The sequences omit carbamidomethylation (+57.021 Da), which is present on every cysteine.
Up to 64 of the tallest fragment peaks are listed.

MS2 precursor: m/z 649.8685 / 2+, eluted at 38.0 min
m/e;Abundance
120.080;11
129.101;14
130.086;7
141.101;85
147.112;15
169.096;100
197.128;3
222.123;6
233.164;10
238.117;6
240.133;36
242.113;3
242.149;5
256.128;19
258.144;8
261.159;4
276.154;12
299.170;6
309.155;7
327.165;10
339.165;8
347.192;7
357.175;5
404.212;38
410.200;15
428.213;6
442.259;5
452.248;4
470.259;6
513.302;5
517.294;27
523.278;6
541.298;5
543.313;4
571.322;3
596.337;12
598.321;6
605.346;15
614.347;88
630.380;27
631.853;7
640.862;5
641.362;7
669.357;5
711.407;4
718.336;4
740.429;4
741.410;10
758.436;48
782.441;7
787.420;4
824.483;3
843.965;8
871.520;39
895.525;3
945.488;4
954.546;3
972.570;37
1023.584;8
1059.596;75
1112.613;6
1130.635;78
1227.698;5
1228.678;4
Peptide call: APASTIQILGAEK (firm)
Matched intensity: 90%
Taxon: Caenorhabditis elegans
Precursor neutral mass: 1297.722 Da
Stretches of unproven order: none
Annotated peaks: 129.10 y1-H2O | 130.09 y1-NH3 | 141.10 a2 | 147.11 y1 | 169.10 b2 | 222.12 b3-H2O | 238.12 PAS-H2O internal | 240.13 b3 | 242.15 IQ internal | 256.13 PAS internal | 258.14 y2-H2O | 276.15 y2 | 299.17 a4 | 309.16 b4-H2O | 327.17 b4 | 347.19 y3 | 357.18 PAST internal | 404.21 y4 | 410.20 b5-H2O | 428.21 b5 | 470.26 PASTI internal | 513.30 a6 | 517.29 y5 | 523.28 b6-H2O | 541.30 b6 | 598.32 PASTIQ internal | 605.35 y12-H2O^2+ | 614.35 y12^2+ | 630.38 y6 | 640.86 precursor-H2O^2+ | 641.36 precursor-NH3^2+ | 669.36 b7 | 740.43 y7-H2O | 741.41 y7-NH3 | 758.44 y7 | 782.44 b8 | 871.52 y8 | 895.53 b9 | 954.55 y9-H2O | 972.57 y9 | 1023.58 b11 | 1059.60 y10 | 1112.61 y11-H2O | 1130.64 y11 | 1227.70 y12

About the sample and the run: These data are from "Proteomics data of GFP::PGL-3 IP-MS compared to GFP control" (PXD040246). The biological material was derived from Caenorhabditis elegans. Sample conditions: material: embryos; treatment: heat stress (26 °C); extract: GFP-Trap immunoprecipitation. The proteins were cleaved with trypsin. MS2 spectra: HCD, acquired on Orbitrap Exploris 480.